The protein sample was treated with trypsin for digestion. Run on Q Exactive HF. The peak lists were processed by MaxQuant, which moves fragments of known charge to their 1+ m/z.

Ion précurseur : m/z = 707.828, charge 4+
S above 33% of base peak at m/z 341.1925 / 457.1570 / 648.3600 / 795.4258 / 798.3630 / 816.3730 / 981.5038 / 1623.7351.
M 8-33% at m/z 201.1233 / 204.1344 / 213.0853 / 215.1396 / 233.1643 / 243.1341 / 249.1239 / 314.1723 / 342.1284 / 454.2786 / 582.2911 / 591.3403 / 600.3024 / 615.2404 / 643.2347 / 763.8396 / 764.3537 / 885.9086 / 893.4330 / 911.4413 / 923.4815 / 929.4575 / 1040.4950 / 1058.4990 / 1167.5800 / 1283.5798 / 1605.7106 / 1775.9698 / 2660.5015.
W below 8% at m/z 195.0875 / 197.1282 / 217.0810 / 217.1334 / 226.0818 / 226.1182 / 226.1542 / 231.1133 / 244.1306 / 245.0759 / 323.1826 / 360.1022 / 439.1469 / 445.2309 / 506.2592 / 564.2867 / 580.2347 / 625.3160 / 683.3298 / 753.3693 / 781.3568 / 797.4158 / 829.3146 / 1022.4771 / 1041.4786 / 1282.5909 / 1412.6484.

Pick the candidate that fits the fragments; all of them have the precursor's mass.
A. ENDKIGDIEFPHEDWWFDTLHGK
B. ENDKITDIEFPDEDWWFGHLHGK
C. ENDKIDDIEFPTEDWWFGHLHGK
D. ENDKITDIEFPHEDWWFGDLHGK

Select B (ENDKITDIEFPDEDWWFGHLHGK). How many b and y ions does each candidate match? 5 for A, 17 for B, 11 for C and 11 for D.

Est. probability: 99%
Fragment assignments:
m/z 195.09: GH internal
m/z 197.13: IT-H2O internal
m/z 204.13: y2
m/z 213.09: PD internal
m/z 215.14: IT internal
m/z 217.08: TD internal
m/z 226.08: b2-H2O
m/z 243.13: IE internal
m/z 244.13: DK internal
m/z 245.08: DE internal
m/z 323.18: y3-H2O
m/z 341.19: y3
m/z 342.13: PDE internal
m/z 360.10: DED internal
m/z 445.23: GHLH internal
m/z 454.28: y4
m/z 457.16: PDED internal
m/z 582.29: b5-H2O
m/z 591.34: y5
m/z 600.30: b5
m/z 643.23: PDEDW internal
m/z 648.36: y6
m/z 683.33: b6-H2O
m/z 763.84: y12++
m/z 781.36: y19+++
m/z 795.43: y7
m/z 798.36: b7-H2O
m/z 816.37: b7
m/z 829.31: PDEDWW internal
m/z 885.91: y14++
m/z 911.44: b8-H2O
m/z 929.46: b8
m/z 981.50: y8
m/z 1040.50: b9-H2O
m/z 1041.48: b9-NH3
m/z 1058.50: b9
m/z 1167.58: y9
m/z 1282.59: y10
m/z 1605.71: y13-H2O
m/z 1623.74: y13